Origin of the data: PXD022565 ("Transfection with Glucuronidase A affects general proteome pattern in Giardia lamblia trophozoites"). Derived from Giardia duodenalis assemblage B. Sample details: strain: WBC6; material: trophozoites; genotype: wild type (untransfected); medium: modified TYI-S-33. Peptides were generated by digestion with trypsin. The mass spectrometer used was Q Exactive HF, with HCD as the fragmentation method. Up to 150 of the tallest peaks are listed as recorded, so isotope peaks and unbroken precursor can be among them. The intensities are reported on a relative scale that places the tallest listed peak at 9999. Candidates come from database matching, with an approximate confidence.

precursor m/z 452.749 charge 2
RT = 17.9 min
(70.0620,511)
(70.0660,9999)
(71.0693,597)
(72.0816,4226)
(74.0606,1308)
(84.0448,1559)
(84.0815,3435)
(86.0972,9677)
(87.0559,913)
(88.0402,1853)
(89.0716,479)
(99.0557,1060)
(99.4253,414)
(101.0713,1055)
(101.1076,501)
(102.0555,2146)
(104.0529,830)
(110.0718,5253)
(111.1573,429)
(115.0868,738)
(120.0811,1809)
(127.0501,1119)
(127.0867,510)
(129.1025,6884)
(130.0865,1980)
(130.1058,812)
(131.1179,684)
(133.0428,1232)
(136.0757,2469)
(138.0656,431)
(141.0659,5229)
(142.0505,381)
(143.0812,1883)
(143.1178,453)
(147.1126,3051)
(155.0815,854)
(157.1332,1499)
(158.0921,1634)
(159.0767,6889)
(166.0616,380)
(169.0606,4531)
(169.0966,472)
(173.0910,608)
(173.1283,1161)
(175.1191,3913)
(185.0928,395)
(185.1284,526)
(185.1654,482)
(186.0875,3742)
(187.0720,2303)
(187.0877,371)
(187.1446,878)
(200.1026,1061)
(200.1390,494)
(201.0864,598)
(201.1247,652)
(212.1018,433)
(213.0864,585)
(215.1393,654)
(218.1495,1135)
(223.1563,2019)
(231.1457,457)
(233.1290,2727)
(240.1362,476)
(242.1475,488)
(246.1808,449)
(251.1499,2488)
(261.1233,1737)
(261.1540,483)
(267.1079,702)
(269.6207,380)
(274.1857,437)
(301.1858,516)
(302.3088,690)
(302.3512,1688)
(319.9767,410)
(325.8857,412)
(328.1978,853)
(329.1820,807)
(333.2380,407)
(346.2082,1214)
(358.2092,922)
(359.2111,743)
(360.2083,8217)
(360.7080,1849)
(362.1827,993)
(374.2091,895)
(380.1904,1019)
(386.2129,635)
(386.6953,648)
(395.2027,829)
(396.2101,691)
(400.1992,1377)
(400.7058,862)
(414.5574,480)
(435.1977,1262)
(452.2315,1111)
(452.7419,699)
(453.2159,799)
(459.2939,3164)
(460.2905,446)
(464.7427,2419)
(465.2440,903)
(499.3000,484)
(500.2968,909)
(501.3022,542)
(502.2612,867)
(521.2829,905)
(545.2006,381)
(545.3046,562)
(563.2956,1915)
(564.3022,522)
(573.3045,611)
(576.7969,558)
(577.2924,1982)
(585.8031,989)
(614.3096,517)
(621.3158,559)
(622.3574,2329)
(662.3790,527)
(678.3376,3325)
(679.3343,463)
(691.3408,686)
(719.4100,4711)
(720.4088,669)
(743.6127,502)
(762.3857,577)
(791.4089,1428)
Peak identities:
ion	m/z
y1	147.11
y2	218.15
y3	346.21
y4	459.29
y5	622.36
y6	719.41
y6++	360.21
b2	186.09
y1-H2O	129.10
y1-NH3	130.09
y2-H2O	200.14
y2-NH3	201.12
y3-H2O	328.20
y3-NH3	329.18
b2-NH3	169.06
a2	158.09
PYL internal	374.21
PYLQA internal	573.30
immonium P	70.07
immonium Q-NH3	84.04
immonium K-NH3	84.08
immonium L/I	86.10
immonium N	87.06
immonium Q	101.07
immonium K	101.11
immonium Y	136.08
immonium P 13C	71.07
y1-H2O 13C	130.11
y6++ 13C	360.71
y6 13C	720.41
Candidate: ANPYLQAK
Confidence in the match: almost certain
PTMs: none
Formula: C41H65N11O12
Explained intensity: 42%
Cleavages seen: 6 of 7
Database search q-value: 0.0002
Precursor neutral mass: 903.483 Da
Residues whose order the peaks leave open: A1-N2